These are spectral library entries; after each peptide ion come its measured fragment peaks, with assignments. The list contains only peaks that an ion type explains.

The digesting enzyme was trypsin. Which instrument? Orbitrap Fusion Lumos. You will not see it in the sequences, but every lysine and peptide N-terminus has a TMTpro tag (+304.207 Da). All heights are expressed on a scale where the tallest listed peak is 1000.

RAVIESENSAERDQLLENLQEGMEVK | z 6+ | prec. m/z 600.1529
- {451.320, 1000} = y1
- {668.353, 328} = b15^3
- {749.062, 309} = b17^3
- {787.075, 303} = b18^3
- {550.388, 254} = y2
- {515.321, 207} = b2-NH3
- {630.658, 188} = b14^3
- {706.047, 138} = b16^3
- {587.974, 109} = b13^3
- {824.772, 103} = b19^3
- {1180.109, 91} = b18^2
- {545.314, 90} = b7^2
- {1123.090, 81} = b17^2
- {315.130, 61} = int(QEG)
- {945.984, 57} = b14^2 M+1
- {1002.023, 52} = b15^2
- {1058.564, 41} = b16^2
- {437.276, 38} = b5^2
- {945.481, 36} = b14^2
- {993.506, 32} = b15-NH3^2
- {244.093, 31} = int(EN)
- {929.477, 31} = b22^3
- {480.792, 29} = b6^2
- {978.521, 25} = y6-H2O
ID confidence: 0.99